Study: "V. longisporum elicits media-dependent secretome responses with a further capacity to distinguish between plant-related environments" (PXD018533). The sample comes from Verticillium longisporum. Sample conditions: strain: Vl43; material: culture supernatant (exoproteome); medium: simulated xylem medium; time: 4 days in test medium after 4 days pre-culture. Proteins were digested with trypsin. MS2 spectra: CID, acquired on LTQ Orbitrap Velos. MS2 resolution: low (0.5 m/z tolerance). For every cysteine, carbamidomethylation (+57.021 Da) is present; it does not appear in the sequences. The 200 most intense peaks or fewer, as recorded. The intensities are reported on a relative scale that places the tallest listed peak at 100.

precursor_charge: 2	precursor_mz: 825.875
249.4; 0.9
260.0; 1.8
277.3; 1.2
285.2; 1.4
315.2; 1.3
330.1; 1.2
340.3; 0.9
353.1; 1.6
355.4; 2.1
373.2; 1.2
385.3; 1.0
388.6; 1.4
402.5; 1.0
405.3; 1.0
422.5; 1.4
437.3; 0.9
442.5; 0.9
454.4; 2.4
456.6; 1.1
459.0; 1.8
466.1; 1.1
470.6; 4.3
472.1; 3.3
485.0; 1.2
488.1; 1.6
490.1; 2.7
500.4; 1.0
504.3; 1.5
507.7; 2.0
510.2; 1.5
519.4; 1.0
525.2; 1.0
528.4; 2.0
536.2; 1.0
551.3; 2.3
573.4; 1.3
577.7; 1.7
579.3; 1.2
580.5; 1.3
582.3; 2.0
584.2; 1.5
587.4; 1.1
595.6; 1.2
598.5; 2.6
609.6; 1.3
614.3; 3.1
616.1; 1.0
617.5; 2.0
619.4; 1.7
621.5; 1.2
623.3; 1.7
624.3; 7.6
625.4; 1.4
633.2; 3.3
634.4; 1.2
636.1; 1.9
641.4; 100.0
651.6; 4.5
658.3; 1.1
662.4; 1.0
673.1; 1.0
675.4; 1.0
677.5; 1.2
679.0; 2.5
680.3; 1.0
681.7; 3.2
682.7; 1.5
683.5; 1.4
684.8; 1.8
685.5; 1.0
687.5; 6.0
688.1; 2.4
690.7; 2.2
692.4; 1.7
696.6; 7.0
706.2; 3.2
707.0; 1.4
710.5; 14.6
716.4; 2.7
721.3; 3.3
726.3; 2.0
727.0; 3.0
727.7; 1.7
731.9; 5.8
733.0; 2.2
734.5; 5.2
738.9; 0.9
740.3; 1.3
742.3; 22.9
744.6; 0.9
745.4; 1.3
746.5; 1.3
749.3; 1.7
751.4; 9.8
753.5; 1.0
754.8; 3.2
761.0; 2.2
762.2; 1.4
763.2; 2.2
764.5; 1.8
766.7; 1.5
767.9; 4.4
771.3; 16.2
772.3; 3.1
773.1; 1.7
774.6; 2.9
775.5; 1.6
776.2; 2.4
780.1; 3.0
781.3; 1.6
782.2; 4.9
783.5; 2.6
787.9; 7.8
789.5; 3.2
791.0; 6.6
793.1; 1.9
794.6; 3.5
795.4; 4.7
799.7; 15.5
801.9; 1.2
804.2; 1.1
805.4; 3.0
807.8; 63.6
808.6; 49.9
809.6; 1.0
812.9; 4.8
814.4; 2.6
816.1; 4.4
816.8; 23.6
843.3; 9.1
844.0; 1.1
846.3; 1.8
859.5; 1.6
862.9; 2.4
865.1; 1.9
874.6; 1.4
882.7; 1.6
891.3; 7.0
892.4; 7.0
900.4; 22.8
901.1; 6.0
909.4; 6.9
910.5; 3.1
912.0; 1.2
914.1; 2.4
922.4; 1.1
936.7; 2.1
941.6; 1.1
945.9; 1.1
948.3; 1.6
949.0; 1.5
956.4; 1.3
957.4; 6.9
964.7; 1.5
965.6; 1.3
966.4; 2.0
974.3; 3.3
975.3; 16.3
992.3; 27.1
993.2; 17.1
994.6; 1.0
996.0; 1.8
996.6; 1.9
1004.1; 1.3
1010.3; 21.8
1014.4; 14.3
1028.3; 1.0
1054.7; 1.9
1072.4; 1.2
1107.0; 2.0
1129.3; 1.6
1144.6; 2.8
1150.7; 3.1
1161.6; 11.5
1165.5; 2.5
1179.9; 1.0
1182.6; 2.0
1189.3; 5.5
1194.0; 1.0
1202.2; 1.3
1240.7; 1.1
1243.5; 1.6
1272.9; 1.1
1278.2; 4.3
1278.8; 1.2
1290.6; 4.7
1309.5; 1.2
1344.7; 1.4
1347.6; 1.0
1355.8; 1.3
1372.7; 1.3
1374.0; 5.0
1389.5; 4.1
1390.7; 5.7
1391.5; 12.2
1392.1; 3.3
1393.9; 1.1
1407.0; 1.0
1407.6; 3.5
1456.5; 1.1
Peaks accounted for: 641.4 = y6 | 992.3 = b9-H2O | 816.8 = p-H2O(2+) | 742.3 = y7 | 900.4 = y9 | 1010.3 = b9 | 993.2 = b9-H2O 13C | 1014.4 = y10 | 1391.5 = y13 | 1161.6 = y11 | 751.4 = b6 | 843.3 = y8 | 624.3 = y6-NH3 | 892.4 = b8-NH3 | 891.3 = b8-H2O | 909.4 = b8 | 1390.7 = b13-NH3 | 1290.6 = y12 | 1389.5 = b13-H2O | 1407.6 = b13 | 472.1 = b4-H2O | 910.5 = b8 13C | 490.1 = b4 | 625.4 = y6-NH3 13C
ID: VCTEFNGTTPGNEPK (0.99)
PTMs: only the fixed ones
Elemental formula: C69H107N19O26S
Calculated mass: 1649.7355 Da
Intensity explained: 40%
Backbone bonds with an ion: 9 of 14
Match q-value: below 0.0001
Source protein: Pectate lyase (BN1708_002179, A0A0G4KPA4)
Residues: 231-245
Species: Verticillium longisporum